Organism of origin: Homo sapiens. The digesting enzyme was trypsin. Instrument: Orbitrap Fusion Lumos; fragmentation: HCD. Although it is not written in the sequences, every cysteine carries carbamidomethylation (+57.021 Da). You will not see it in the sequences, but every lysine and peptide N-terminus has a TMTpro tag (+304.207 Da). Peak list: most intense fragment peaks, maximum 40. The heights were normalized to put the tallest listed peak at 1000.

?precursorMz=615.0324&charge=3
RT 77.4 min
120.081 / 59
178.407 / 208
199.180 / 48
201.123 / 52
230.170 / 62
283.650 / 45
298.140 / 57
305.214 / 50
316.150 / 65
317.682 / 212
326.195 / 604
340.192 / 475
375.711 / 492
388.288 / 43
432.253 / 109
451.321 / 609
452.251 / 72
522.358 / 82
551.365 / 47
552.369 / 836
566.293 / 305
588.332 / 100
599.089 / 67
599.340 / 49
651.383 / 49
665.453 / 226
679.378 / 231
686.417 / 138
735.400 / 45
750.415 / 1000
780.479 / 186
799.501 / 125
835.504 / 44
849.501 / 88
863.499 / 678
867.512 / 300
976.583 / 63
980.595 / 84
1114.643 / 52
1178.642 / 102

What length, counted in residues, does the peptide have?
Residues: 11.

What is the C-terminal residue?
That is lysine (K).

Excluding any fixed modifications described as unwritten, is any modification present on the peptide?
Yes, the following: oxidation on M1.

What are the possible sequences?
M(+15.99)NIALLSDLTK, probability 99%

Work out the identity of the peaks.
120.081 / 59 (?)
178.407 / 208 (?)
199.180 / 48 (?)
201.123 / 52 (int(LS))
230.170 / 62 (?)
283.650 / 45 (?)
298.140 / 57 (int(LSD-H2O))
305.214 / 50 (intact tag)
316.150 / 65 (int(LSD))
317.682 / 212 (?)
326.195 / 604 (?)
340.192 / 475 (?)
375.711 / 492 (?)
388.288 / 43 (?)
432.253 / 109 (?)
451.321 / 609 (y1)
452.251 / 72 (b1)
522.358 / 82 (?)
551.365 / 47 (?)
552.369 / 836 (y2)
566.293 / 305 (b2)
588.332 / 100 (?)
599.089 / 67 (?)
599.340 / 49 (?)
651.383 / 49 (a3)
665.453 / 226 (y3)
679.378 / 231 (b3)
686.417 / 138 (b4-CH4SO)
735.400 / 45 (?)
750.415 / 1000 (b4)
780.479 / 186 (y4)
799.501 / 125 (b5-CH4SO)
835.504 / 44 (a5)
849.501 / 88 (y5-H2O)
863.499 / 678 (b5)
867.512 / 300 (y5)
976.583 / 63 (b6)
980.595 / 84 (y6)
1114.643 / 52 (b8-CH4SO)
1178.642 / 102 (b8)

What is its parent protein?
Thioredoxin-dependent peroxide reductase, mitochondrial (PRDX3, P30048), residues 156 to 166.